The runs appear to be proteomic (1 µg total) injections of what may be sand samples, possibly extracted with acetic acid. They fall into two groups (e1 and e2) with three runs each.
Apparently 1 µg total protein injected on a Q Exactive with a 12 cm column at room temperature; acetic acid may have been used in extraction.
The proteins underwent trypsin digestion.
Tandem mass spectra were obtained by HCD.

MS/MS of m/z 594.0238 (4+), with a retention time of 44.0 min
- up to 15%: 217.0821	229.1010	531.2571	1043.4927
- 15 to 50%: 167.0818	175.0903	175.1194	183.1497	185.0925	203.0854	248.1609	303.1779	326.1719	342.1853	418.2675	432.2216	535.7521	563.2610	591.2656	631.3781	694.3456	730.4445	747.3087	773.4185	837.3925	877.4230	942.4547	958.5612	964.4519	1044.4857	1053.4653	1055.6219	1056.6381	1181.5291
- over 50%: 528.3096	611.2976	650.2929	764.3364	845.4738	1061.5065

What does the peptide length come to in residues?
21 residues long.

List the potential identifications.
MAASHLPESEQMPSLNSMEQR
Match confidence: high
Close rivals: none in contention

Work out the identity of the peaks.
167.0818 (int PS-18); 175.0903 (a2); 175.1194 (y1); 185.0925 (int PS); 203.0854 (b2); 217.0821 (int ES); 229.1010 (int MP); 303.1779 (y2); 432.2216 (y3); 531.2571 (y9^2+); 563.2610 (y4); 591.2656 (b11^2+); 611.2976 (b6); 650.2929 (y5); 747.3087 (y6-17); 764.3364 (y6); 837.3925 (b8); 877.4230 (y7); 964.4519 (y8); 1043.4927 (y9-18); 1044.4857 (y9-17); 1053.4653 (b10); 1061.5065 (y9); 1181.5291 (b11)